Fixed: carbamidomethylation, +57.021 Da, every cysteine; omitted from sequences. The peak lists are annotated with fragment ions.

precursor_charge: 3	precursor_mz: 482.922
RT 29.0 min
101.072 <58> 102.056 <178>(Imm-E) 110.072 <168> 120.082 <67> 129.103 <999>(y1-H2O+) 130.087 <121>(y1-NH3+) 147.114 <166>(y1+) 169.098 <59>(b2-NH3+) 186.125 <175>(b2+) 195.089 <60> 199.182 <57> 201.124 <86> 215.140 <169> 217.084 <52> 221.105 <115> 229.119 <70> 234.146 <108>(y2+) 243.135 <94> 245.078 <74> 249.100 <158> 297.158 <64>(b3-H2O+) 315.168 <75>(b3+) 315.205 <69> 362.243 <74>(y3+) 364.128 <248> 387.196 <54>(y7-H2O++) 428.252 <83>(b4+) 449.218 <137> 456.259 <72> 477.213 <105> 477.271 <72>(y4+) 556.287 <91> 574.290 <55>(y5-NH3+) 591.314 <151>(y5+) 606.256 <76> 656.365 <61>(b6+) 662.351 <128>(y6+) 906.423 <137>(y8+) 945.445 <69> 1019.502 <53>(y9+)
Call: GKELLDEANDKSK
Match probability: 99%
Other candidates: none
Mods: none
Matched intensity: 57%
Bond coverage: 11 of 12
Protein match: Mitochondrial outer membrane protein OM14 C-terminal domain-containing protein (CAALFM_C101490WA, Q5A8Z9)
Protein positions: 59-71
Protein's organism: Candida albicans
Measured neutral mass: 1445.744 Da
Order taken from the database: G1-K2

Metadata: The sample is from Candida albicans. Experimental condition: material: isolated mitochondria; extract: FASP trypsin digest. Enzymatic digestion was performed using trypsin. The measurements used LTQ Orbitrap Elite as the mass spectrometer and HCD for fragmentation.